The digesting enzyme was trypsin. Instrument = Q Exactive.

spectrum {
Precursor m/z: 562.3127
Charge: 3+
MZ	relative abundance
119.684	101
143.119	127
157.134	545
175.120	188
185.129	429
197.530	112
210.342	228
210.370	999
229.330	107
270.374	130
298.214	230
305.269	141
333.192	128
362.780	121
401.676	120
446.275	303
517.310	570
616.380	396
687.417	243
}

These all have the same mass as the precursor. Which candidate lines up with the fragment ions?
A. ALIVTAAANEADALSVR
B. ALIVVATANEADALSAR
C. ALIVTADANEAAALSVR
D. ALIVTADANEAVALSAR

D

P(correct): 99%
Peaks accounted for:
  157.134 a2
  175.120 y1
  185.129 b2
  298.214 b3
  333.192 y3
  446.275 y4
  517.310 y5
  616.380 y6
  687.417 y7